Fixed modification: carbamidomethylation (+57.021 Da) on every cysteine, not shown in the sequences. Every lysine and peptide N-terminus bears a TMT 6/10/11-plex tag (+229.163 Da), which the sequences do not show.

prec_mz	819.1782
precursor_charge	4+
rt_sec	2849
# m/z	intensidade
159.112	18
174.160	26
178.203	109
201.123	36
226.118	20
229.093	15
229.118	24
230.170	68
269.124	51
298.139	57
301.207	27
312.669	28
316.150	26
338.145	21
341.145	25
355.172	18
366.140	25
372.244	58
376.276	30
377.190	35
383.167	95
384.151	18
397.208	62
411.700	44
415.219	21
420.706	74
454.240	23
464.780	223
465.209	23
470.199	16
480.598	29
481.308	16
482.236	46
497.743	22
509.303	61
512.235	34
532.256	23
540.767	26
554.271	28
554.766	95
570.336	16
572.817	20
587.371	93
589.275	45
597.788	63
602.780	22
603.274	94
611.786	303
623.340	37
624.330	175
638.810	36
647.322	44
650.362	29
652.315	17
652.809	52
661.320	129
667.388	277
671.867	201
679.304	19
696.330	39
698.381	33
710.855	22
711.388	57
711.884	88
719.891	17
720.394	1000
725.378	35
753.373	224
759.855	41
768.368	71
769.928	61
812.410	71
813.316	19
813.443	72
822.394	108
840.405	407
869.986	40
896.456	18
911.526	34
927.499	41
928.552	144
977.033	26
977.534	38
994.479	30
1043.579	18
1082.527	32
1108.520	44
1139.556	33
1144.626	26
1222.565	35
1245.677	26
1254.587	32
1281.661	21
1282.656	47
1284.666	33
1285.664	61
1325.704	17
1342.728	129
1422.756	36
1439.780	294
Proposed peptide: AAHDESPGNNVVDISVPPTTDGQRPNK (confidence 0.99)
Modified residues: only the fixed ones
Calculated mass: 3272.6791 Da
Matched intensity: 81%
Bond coverage: 22 of 26
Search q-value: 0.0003
Observed mass: 3272.684 Da
Residues whose order the peaks leave open: P7-G8, G22-R24, P25-N26
Peak assignments:
720.394	y11^2
840.405	b6
611.786	b10^2
1439.780	y11
753.373	b5
464.780	y6^2
671.867	y10^2
624.330	b4
928.552	y6
1342.728	y10
661.320	b11^2
822.394	b6-H2O
383.167	internal PGNN
554.766	b9^2
603.274	b10-NH3^2
587.371	y3
711.884	y11-NH3^2
420.706	b6^2
813.443	y13^2
768.368	b13^2
812.410	a6
230.170	whole tag
397.208	internal PPTT
509.303	b3
769.928	y12^2
372.244	b2
711.388	y11-H2O^2
298.139	internal DIS-H2O
652.809	b11-NH3^2
269.124	internal PGN
482.236	internal PGNNV
411.700	b6-H2O^2
1108.520	b9
927.499	y15^2
759.855	b13-NH3^2
869.986	y14^2
977.534	y16^2 M+1
623.340	y9^2
201.123	internal IS
1422.756	y11-NH3
377.190	b5^2
725.378	a5
1222.565	b10
512.235	internal PPTTD
911.526	y6-NH3
376.276	y1
994.479	b8
480.598	y11^3
312.669	b4^2
301.207	b1
316.150	internal DIS
1245.677	y9
1144.626	y8
977.033	y16^2
229.118	internal DI
602.780	b10-H2O^2
497.743	b8^2
710.855	b12^2
415.219	internal VDIS
572.817	y8^2
1043.579	y7
652.315	b11-H2O^2
481.308	a3
229.093	internal NN

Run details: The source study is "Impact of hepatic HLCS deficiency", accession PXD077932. Sample species: Mus musculus. Proteolysis was carried out with trypsin. Recorded with HCD fragmentation (instrument: Orbitrap Fusion Lumos).